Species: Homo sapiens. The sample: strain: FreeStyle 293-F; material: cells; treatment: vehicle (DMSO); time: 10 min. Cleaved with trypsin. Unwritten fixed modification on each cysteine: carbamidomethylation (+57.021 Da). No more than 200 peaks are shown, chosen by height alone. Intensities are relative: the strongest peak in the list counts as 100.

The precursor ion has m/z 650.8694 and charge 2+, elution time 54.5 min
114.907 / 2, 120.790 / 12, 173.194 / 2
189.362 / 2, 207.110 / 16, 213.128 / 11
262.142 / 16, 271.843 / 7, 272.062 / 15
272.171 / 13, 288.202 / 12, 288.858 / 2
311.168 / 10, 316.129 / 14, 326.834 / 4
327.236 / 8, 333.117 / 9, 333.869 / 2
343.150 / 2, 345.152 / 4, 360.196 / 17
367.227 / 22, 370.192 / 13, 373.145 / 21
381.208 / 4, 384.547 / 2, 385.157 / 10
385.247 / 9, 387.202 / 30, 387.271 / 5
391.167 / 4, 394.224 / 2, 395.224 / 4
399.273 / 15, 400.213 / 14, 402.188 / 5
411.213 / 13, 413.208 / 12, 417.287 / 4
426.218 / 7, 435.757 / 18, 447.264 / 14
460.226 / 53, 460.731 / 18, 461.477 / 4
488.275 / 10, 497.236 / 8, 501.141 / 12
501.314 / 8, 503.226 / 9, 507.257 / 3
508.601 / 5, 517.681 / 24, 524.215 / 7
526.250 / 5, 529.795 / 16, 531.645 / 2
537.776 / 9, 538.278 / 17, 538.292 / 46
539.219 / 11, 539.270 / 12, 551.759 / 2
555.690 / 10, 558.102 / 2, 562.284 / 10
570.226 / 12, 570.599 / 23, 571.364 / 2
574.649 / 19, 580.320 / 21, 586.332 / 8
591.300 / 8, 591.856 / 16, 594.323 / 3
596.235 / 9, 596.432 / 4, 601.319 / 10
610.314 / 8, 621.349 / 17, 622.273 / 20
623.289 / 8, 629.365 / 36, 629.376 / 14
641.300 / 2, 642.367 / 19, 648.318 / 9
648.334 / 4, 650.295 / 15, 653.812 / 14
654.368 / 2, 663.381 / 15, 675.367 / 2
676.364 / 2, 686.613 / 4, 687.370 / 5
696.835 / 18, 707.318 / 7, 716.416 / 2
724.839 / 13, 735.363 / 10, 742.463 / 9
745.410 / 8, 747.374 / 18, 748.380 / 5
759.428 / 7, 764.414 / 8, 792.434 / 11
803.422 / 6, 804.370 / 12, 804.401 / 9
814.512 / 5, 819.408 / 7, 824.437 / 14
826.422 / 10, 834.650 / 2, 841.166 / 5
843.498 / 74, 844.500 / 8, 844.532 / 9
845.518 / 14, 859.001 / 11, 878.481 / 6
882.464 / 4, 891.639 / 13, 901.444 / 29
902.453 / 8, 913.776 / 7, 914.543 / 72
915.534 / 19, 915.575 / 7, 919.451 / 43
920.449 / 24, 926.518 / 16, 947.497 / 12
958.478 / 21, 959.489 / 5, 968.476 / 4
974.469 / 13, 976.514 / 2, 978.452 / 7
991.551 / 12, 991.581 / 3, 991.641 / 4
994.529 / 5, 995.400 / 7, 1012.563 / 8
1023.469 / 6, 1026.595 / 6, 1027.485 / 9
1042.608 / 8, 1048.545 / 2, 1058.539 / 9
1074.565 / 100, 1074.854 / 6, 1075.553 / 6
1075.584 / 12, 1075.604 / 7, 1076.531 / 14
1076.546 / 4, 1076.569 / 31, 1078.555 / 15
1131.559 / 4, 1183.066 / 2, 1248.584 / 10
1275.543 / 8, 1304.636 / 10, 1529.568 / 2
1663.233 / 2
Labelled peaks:
m/z 288.202: y2
m/z 387.271: y3
m/z 501.314: y4
m/z 629.376: y5
m/z 742.463: y6
m/z 843.498: y7
m/z 914.543: y8
m/z 1074.565: y9
m/z 594.323: y10^2
m/z 387.202: b3
m/z 654.368: b6-18
m/z 642.367: prec-17^2
m/z 844.500: y7 M+1
Proposed peptide: LLCATLQNVLR
Assignment confidence: 0.99
Calculated monoisotopic mass: 1299.7333 Da
Intensity explained: 18%
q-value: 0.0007
Source protein: Importin subunit beta-1 (KPNB1, Q14974)
Protein positions: 583-593
Precursor neutral mass: 1299.724 Da
Order not fixed by the main ion series: L10-R11